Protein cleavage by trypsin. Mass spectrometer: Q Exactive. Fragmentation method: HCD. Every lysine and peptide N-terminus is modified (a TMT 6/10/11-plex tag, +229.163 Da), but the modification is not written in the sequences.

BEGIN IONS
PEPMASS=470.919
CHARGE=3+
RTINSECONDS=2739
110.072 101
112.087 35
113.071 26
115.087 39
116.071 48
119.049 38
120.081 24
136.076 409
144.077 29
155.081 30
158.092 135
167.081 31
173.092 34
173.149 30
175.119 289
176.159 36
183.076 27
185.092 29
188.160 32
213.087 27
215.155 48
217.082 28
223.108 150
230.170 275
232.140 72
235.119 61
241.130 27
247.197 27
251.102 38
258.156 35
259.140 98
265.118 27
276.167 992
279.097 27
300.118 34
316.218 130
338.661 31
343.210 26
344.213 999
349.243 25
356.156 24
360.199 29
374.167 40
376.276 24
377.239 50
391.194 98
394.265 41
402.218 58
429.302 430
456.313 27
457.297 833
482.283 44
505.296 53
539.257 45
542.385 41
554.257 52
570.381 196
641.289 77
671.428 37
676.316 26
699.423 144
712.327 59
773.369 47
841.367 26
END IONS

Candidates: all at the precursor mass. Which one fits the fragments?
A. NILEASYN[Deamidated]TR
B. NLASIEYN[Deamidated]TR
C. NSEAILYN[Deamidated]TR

Choose A, NILEASYN[Deamidated]TR. Count the b and y ions that match: 11 for A, 6 for B and 5 for C.

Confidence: 0.99
Assigned peaks: 112.09 = R-NH3 immonium; 136.08 = Y immonium; 158.09 = y1-NH3; 175.12 = y1; 217.08 = int N[Deamidated]T; 223.11 = int SY-CO; 230.17 = intact tag; 251.10 = int SY; 258.16 = y2-H2O; 259.14 = y2-NH3; 276.17 = y2; 279.10 = int YN[Deamidated]; 316.22 = a1; 344.21 = b1; 374.17 = y3-NH3; 391.19 = y3; 429.30 = a2; 457.30 = b2; 542.39 = a3; 554.26 = y4; 570.38 = b3; 641.29 = y5; 671.43 = a4; 699.42 = b4; 712.33 = y6; 841.37 = y7